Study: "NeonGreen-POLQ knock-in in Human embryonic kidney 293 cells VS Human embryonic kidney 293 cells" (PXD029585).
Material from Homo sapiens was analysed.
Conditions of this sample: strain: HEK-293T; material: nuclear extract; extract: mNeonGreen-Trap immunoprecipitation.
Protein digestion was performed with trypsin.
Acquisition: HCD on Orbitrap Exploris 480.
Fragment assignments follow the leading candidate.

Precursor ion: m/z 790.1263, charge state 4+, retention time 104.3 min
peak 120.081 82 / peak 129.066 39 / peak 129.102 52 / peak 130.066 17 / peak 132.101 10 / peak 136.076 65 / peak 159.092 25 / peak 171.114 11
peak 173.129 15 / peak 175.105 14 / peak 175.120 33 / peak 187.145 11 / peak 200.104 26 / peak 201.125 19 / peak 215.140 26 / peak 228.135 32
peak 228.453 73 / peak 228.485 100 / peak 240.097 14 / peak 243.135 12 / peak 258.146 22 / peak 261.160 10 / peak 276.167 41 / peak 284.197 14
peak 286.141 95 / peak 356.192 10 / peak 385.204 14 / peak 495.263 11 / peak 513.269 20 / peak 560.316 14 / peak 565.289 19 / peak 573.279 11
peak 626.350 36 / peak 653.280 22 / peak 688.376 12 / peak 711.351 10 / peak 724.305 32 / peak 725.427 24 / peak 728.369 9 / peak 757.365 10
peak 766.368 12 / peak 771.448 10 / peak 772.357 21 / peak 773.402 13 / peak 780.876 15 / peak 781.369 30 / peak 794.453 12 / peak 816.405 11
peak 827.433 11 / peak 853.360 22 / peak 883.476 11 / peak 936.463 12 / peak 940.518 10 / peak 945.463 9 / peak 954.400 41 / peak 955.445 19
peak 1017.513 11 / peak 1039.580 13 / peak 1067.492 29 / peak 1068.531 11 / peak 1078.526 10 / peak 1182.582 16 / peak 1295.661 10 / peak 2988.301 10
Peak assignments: imm. Y = 136.076, imm. W = 159.092, y1 = 175.120, a2 = 215.140, b2 = 243.135, int. AVS = 258.146, y2 = 276.167, int. LAV = 284.197, b6 = 626.350, y5 = 653.280, y6 = 724.305, b7 = 725.427, b8-H2O = 794.453, y7 = 853.360, y8 = 954.400, y9 = 1067.492
Possible peptides:
  EIAQLAVSWQATAYASEDGVLTEAMMDTR, 80%
  EIAQALVSWQATAYASEDGVLTEAMMDTR, 10%
The peaks leave doubt about the order of one residue pair.